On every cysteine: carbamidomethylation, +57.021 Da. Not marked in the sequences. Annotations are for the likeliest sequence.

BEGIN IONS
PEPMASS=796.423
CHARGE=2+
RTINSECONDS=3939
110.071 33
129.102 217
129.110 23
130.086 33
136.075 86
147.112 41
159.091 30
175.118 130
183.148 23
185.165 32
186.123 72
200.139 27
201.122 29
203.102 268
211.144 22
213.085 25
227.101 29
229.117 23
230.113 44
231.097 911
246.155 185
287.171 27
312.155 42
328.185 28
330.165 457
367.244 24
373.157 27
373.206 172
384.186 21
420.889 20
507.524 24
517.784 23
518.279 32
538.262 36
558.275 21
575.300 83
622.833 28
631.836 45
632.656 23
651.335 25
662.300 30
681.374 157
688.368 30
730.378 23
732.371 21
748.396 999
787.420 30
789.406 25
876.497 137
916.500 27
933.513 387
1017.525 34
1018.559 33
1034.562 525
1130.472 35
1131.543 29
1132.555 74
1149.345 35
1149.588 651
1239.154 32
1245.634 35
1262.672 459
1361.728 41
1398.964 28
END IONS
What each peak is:
175.118,y1 +R
246.155,y2 +A
538.262,y4 +YE
748.396,y6 +PI
876.497,y7 +K
933.513,y8 +G
1034.562,y9 +T
517.784,y9²⁺
1149.588,y10 +D
575.300,y10²⁺
1262.672,y11 +L
631.836,y11²⁺
1361.728,y12 +V
681.374,y12²⁺
231.097,b2 +TE
330.165,b3 +V
558.275,b5 +LD
730.378,y6-H2O
1017.525,y9-NH3
1132.555,y10-NH3
1245.634,y11-NH3
622.833,y11-H2O²⁺
213.085,b2-H2O
312.155,b3-H2O
203.102,a2
787.420,precursor-H2O²⁺
183.148,int PI-CO
186.123,int GK
201.122,int EV-CO
211.144,int PI
229.117,int EV
287.171,int TGK
328.185,int VLD
136.075,immonium Y
Proposed peptide: TEVLDTGKPIYEAR [99%]
Molecular formula: C70H114N18O24
Calculated mass: 1590.8253 Da
Explained intensity: 84%
Backbone bonds with an ion: 10 of 13
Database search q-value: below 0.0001
Order taken from the database: T1-E2, P9-I10, Y11-E12

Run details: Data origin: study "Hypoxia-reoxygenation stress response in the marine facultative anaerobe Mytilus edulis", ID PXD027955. Sample source (organism): Mytilus edulis. Sample conditions: material: digestive gland mitochondria; extract: phosphoprotein enrichment; treatment: hypoxia-reoxygenation (10 min anoxia, 15 min reoxygenation). The protease here was trypsin. The peptides were measured on Q Exactive.